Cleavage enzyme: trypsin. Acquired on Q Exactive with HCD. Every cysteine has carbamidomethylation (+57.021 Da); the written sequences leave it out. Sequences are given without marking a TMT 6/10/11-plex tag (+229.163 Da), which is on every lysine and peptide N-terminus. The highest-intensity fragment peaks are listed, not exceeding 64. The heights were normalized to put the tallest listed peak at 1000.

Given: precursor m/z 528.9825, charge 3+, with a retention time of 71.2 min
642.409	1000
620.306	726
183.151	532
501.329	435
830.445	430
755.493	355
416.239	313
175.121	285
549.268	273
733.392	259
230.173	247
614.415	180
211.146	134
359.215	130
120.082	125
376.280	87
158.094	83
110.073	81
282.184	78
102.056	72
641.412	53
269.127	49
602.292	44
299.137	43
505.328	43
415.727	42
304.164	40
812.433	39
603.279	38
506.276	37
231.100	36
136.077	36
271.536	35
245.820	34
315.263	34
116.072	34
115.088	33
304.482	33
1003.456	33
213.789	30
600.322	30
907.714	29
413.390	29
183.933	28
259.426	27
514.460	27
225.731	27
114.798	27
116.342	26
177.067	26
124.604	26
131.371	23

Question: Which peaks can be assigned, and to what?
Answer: 175.121 y(1) +R | 304.164 y(2) +E | 549.268 y(5) +GST | 620.306 y(6) +A | 733.392 y(7) +I | 830.445 y(8) +P | 415.727 y(8)++ | 359.215 b(1) +E | 416.239 b(2) +G | 642.409 b(4) +LI | 755.493 b(5) +L | 158.094 y(1)-NH3 | 602.292 y(6)-H2O | 603.279 y(6)-NH3 | 812.433 y(8)-H2O | 501.329 a(3) | 614.415 a(4) | 183.151 LP-CO internal | 211.146 LP internal | 231.100 TE internal | 282.184 PIA internal | 102.056 imm E | 230.173 cleaved tag

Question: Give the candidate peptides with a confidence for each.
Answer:
1. EGLILPIAGSTER [high]

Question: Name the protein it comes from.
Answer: Polyunsaturated fatty acid (12S)/(13S)-lipoxygenase, epidermal-type (Alox12e, P55249, Mus musculus), residues 146 to 158.

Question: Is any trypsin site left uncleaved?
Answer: Missed cleavages: none.

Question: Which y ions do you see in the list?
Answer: y1, y2, y5, y6, y7 and y8.